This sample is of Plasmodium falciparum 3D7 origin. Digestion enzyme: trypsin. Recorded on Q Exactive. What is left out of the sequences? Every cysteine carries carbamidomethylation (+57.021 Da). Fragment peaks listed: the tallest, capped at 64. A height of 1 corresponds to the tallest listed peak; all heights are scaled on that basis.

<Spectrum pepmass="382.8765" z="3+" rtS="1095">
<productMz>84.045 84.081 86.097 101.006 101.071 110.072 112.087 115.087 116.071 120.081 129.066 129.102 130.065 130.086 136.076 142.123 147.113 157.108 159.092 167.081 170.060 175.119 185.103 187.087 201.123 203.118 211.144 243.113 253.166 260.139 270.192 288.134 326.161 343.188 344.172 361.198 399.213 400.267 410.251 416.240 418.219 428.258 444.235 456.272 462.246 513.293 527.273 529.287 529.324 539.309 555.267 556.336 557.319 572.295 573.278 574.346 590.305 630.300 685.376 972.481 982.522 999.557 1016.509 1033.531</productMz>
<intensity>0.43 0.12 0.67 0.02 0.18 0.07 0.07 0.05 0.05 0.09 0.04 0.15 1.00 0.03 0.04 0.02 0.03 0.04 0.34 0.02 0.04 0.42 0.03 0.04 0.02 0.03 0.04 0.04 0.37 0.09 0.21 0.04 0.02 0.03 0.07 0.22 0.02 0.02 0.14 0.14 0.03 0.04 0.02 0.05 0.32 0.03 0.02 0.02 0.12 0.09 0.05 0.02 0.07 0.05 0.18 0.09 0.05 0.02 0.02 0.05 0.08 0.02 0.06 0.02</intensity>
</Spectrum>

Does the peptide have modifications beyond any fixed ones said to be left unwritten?
No modification to report.

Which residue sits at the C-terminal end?
The residue is arginine (R).

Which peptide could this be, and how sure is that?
{"LRWTQTWR": "99%"}

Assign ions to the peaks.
{"84.045": "immonium Q-17", "86.097": "immonium L/I", "101.071": "immonium Q", "112.087": "immonium R-17", "157.108": "y1-18", "159.092": "immonium W", "175.119": "y1", "253.166": "b2-17", "260.139": "internal-WT-28", "270.192": "b2", "288.134": "internal-WT", "343.188": "y2-18", "344.172": "y2-17", "361.198": "y2", "444.235": "y3-18", "456.272": "b3", "462.246": "y3", "529.324": "a4", "539.309": "b4-18", "557.319": "b4", "572.295": "y4-18", "573.278": "y4-17", "590.305": "y4", "685.376": "b5", "1016.509": "y7-17", "1033.531": "y7"}

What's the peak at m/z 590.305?
mz=590.305; ion=y4; description=the last 4 residues (QTWR), charge 1+

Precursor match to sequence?
m/z (calc) = 382.8771; error = -1.5 ppm.

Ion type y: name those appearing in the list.
y1, y2, y3, y4 and y7.

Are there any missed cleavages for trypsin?
The enzyme failed to cut after R2, giving a count of 1.